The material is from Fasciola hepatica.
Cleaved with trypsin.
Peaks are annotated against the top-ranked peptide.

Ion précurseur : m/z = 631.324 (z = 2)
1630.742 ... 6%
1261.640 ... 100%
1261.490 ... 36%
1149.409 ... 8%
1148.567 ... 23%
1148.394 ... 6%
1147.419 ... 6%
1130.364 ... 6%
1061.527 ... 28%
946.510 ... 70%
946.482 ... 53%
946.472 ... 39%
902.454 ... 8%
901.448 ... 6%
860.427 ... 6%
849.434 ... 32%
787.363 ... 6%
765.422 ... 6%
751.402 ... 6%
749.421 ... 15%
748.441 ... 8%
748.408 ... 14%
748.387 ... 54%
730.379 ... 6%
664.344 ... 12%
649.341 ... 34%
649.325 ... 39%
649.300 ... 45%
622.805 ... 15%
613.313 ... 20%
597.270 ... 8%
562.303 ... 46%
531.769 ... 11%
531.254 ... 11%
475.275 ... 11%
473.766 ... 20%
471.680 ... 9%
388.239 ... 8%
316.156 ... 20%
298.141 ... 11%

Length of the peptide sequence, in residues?
12 residues long.

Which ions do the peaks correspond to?
562.303  y5
649.325  y6
748.387  y7
849.434  y8
946.482  y9
1061.527  y10
1148.567  y11
316.156  b3
613.313  b6
730.379  y7-H2O
298.141  b3-H2O
622.805  precursor-NH3++
1261.640  precursor

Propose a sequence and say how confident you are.
LSDPTVSSSNVR - almost certain

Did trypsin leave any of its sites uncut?
None were missed.

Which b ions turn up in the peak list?
b3 and b6.

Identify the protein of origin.
OTU domain-containing protein 6B (D915_007156, A0A4E0R817), residues 54 to 65.

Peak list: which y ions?
y5, y6, y7, y8, y9, y10 and y11.